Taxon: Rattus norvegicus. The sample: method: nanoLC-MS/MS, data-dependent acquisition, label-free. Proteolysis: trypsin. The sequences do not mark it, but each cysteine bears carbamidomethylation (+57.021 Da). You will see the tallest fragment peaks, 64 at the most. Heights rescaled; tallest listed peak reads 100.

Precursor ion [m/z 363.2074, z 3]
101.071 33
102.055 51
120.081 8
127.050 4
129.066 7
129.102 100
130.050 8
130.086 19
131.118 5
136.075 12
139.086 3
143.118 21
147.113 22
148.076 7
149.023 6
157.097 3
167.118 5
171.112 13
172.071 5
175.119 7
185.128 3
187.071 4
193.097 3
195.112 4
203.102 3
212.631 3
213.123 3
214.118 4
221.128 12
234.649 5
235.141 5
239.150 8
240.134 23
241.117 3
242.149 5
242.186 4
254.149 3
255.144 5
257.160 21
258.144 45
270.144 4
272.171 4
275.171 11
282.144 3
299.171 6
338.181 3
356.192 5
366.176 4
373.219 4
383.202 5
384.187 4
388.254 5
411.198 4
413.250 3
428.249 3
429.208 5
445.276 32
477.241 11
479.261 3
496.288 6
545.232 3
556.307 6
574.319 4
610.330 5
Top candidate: LKGNTEGLQK
How sure: near certain, 99%
Mods: none | Elemental formula: C46H82N14O16 | Precursor error: -2.7 ppm | Observed mass: 1086.600 Da | Residues whose order the peaks leave open: L1-K2, G3-N4
Assignments: y1-H2O (129.102), Imm-E (102.055), y2-NH3 (258.144), Imm-Q (101.071), y4 (445.276), y1 (147.113), y2-H2O (257.160), y1-NH3 (130.086), y2 (275.171), int. GLQ (299.171), b5-H2O (496.288), y5-H2O (556.307), y3 (388.254), b2 (242.186), y5 (574.319), y4-NH3 (428.249), b4 (413.250)